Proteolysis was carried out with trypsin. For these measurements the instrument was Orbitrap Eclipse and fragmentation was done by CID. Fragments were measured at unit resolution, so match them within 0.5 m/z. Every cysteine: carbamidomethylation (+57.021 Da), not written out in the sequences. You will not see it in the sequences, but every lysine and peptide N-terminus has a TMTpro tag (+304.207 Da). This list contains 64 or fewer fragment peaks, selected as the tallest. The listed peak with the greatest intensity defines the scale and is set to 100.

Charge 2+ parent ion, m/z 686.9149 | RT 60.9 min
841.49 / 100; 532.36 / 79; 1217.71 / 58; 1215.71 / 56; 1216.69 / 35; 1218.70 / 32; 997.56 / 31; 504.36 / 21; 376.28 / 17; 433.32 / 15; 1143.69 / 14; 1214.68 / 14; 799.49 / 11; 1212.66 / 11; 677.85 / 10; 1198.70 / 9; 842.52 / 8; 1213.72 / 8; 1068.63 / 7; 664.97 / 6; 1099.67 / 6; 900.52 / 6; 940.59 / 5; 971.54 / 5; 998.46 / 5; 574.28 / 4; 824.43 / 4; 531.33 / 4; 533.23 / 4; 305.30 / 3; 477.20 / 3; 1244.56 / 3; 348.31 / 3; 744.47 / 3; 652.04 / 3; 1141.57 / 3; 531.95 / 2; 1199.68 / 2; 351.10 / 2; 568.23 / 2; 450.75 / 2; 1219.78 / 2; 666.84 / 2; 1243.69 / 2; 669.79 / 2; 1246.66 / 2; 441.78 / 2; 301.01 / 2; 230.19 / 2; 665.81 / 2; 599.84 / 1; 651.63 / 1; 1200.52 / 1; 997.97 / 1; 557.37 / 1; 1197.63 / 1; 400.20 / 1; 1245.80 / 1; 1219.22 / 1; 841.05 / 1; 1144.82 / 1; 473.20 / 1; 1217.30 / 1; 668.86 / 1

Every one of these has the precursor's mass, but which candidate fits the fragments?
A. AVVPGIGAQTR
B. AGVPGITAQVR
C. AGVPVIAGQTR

Chosen: B (AGVPGITAQVR). The number of matched b and y ions is 8 for A, 14 for B and 8 for C.

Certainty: 0.99
Fragment matches: 574.28 y_5; 744.47 y_7; 841.49 y_8; 940.59 y_9; 997.56 y_10; 376.28 b_1; 433.32 b_2; 532.36 b_3; 799.49 b_6; 900.52 b_7; 971.54 b_8; 1099.67 b_9; 1198.70 b_10; 824.43 y_8-17; 348.31 a_1; 504.36 a_3; 677.85 precursor-18^2+; 533.23 b_3 13C; 842.52 y_8 13C; 1199.68 b_10 13C